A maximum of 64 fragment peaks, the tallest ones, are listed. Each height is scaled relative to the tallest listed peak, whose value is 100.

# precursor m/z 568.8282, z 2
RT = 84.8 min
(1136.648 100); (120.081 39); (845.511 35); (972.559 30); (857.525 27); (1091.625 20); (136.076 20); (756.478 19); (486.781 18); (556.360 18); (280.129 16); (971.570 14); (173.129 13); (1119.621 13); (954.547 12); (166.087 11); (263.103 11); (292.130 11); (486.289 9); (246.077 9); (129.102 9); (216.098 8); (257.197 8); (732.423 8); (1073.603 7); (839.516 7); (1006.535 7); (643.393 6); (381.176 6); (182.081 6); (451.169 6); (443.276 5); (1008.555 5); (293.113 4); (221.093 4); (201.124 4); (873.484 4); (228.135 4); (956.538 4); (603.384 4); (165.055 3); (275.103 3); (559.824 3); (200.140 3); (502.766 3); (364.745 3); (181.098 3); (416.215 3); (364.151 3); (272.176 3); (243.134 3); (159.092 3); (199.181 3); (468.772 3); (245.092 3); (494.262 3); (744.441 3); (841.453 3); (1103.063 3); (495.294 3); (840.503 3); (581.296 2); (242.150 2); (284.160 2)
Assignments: y1 +F = 166.087, y2 +N = 280.129, y3 +T = 381.176, y4 +L = 494.262, y5 +S = 581.296, y8 +KWI = 1008.555, b2 +KK = 257.197, b3 +W = 443.276, b4 +I = 556.360, b5 +S = 643.393, b6 +L = 756.478, b7 +T = 857.525, b8 +N = 971.570, b8^2 = 486.289, y2-NH3 = 263.103, y3-NH3 = 364.151, b7-H2O = 839.516, b7-NH3 = 840.503, b8-NH3 = 954.547, prec-H2O^2 = 559.824, prec = 1136.648, internal SLTN = 416.215, imm. F = 120.081, imm. W = 159.092
Assignment: KKWISLTNF (0.99)
Modifications: none
Chemical formula: C55H85N13O13
Calculated mass: 1135.6390 Da
Share of listed intensity explained: 53%
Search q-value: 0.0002
Source protein: Protein AAR2 homolog (AAR2, Q9Y312)
Position in protein: 131-139
Species: Homo sapiens
Order not shown by the fragments: none

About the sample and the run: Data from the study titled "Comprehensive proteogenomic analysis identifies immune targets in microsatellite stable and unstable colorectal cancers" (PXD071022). The biological material was derived from Homo sapiens. The sample: material: primary tumor tissue (colon); clinical group: colorectal adenocarcinoma; extract: HLA class I peptides (W6/32 immunoprecipitation). Undigested sample; no protease applied. Instrument = Orbitrap Ascend.